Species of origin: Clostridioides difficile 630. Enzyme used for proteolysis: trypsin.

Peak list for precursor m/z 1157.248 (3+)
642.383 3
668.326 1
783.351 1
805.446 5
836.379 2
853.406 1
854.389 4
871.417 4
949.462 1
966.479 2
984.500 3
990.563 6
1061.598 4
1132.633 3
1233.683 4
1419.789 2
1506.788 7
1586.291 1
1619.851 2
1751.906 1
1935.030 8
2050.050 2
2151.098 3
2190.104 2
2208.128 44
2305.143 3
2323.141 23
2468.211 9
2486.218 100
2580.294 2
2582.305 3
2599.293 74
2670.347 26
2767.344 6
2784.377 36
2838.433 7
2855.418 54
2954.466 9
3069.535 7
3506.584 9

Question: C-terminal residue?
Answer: K, that is, lysine.

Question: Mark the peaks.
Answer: 2486.218 (y24) | 2599.293 (y25) | 2855.418 (y28) | 2208.128 (y22) | 2784.377 (y27) | 2670.347 (y26) | 2323.141 (y23) | 2468.211 (y24-H2O) | 2954.466 (y29) | 1935.030 (y19) | 1506.788 (y15) | 3069.535 (y30) | 2767.344 (y27-NH3) | 990.563 (y9) | 805.446 (y7) | 1061.598 (y10) | 1233.683 (y12) | 871.417 (b9) | 854.389 (b9-NH3) | 984.500 (b10) | 642.383 (y6) | 2305.143 (y23-H2O) | 1132.633 (y11) | 2151.098 (y21) | 2190.104 (y22-H2O) | 966.479 (b10-H2O) | 2050.050 (y20) | 1619.851 (y16) | 783.351 (b8-NH3) | 668.326 (b7-H2O) | 853.406 (b9-H2O)

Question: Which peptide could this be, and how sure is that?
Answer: AEVTDVANAIYDGTDAIMLSGETAAGKYPVEAVK
Reliability: near certain